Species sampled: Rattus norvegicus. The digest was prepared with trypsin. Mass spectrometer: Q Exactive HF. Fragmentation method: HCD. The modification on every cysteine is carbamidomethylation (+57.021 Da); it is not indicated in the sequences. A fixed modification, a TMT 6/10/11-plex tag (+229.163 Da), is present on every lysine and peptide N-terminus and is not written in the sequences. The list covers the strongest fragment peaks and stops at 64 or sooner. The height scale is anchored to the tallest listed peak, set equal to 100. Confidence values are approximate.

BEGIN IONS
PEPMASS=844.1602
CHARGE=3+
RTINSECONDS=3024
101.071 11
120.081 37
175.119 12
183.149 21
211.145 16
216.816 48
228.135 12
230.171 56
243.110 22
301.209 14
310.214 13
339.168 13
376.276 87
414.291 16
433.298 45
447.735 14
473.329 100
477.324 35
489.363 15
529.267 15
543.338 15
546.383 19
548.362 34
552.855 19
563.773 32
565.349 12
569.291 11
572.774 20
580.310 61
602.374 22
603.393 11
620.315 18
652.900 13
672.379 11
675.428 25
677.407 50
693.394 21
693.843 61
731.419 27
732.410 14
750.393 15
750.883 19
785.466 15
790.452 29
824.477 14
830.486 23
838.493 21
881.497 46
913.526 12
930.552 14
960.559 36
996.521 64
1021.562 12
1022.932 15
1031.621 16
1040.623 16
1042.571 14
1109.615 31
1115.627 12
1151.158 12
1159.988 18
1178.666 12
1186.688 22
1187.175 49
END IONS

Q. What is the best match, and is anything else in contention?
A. {"ALEELQEALAEKEELK": "99%"}

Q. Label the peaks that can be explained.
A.
376.276 y1+
489.363 y2+
552.855 y5++
652.900 y7++
301.209 b1+
414.291 b2+
543.338 b3+
672.379 b4+
785.466 b5+
913.526 b6+
1042.571 b7+
1021.562 b14++
838.493 p-NH3+++
101.071 Q immonium
230.171 tag ion
Further peaks fit a co-eluting peptide: DHSPDLYSLELAGLDELGK [z=3] - y2+ 433.298, y3+ 546.383, b3+ 569.291, y4+ 675.428, y5+ 790.452, y7+ 960.559